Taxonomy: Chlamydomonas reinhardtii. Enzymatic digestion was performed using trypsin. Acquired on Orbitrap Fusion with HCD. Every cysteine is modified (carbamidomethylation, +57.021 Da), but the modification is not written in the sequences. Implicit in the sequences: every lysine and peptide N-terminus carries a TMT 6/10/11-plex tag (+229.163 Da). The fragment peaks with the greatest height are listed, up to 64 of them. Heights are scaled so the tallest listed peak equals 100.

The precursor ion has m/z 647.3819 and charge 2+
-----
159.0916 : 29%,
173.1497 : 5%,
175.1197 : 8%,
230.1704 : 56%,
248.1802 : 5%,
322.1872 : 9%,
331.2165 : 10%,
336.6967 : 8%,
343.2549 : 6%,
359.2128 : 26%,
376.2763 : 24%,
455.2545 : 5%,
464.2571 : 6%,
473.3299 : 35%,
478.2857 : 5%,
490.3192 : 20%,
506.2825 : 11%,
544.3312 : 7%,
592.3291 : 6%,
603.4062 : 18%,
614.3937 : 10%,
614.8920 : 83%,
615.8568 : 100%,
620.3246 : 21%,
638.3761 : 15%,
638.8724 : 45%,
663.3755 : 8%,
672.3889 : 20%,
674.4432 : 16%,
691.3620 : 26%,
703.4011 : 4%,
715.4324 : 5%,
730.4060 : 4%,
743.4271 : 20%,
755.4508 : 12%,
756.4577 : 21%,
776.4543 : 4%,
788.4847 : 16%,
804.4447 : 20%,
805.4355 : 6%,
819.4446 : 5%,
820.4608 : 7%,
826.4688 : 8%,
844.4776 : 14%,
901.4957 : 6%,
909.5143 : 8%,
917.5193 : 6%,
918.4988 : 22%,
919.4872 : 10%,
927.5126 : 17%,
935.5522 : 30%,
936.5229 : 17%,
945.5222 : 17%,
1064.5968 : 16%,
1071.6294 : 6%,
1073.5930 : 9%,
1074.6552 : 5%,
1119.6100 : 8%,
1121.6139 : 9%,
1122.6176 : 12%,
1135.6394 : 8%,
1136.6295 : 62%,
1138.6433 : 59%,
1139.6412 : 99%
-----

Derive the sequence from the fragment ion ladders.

Precursor record: m/z 647.3819 | charge 2+ | neutral mass 1292.749 Da.

Stepping through the y ions from the C-terminus, beginning from water plus a proton (19.018):
y1 376.2763: +357.2585 = K(+229.16)
y2 490.3192: +114.0429 = N
y3 603.4062: +113.0870 = L/I
y4 674.4432: +71.0370 = A
y5 788.4847: +114.0415 = N
y6 935.5522: +147.0675 = F
End of the y ladder to MH+: 358.20 = E with the terminal +229.16

b ladder, read from the N-terminal end, beginning with a proton (1.007):
b1 359.2128: +358.2055 = E with the terminal +229.16
b2 506.2825: +147.0697 = F
b3 620.3246: +114.0421 = N
b4 691.3620: +71.0374 = A
b5 804.4447: +113.0827 = L/I
Taking water and the last b ion from MH+ leaves 471.30 = a gap that may be K(+229.16) + N (this step gives no order)

Assigned peptide EFNALNK, theoretical mass 1292.749 Da. Note that the steps do not separate L from I.

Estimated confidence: high
Peaks accounted for:
230.1704  tag ion
638.8724  p-NH3 2+
935.5522  y(6)
359.2128  b(1)
691.3620  b(4)
376.2763  y(1)
620.3246  b(3)
490.3192  y(2)
804.4447  b(5)
603.4062  y(3)
674.4432  y(4)
788.4847  y(5)
638.3761  p-H2O 2+
506.2825  b(2)
331.2165  a(1)
592.3291  a(3)
478.2857  a(2)
776.4543  a(5)